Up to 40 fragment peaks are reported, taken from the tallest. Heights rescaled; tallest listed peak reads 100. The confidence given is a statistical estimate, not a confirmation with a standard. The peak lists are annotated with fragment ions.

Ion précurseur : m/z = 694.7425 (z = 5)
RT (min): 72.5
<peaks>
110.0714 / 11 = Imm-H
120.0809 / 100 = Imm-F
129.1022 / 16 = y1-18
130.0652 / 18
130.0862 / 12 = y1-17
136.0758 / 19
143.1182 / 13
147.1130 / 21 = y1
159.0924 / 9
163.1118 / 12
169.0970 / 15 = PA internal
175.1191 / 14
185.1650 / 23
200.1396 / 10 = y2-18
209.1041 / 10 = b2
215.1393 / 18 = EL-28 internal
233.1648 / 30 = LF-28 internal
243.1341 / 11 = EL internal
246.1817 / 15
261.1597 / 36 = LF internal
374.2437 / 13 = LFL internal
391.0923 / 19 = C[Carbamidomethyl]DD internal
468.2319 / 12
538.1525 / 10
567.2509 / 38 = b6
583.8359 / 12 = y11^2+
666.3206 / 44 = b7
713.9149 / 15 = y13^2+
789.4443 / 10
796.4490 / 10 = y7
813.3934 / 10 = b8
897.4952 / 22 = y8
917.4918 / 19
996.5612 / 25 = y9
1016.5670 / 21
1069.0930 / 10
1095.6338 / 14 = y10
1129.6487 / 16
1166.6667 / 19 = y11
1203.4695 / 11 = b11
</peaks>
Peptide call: HATGEAVFC[Carbamidomethyl]DDMPALADELFLAVVTSTRPHAK (prob. 90%)
Modifications: carbamidomethylation on C9
Calculated mass: 3468.6806 Da
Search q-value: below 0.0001
Observed mass: 3468.676 Da

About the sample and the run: The sample analysed here came from Oryctolagus cuniculus. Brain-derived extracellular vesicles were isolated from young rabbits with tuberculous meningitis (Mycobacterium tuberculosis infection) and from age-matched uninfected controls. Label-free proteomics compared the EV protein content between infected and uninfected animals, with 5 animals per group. Digested with trypsin. What were the spectra measured on? Orbitrap Exploris 240.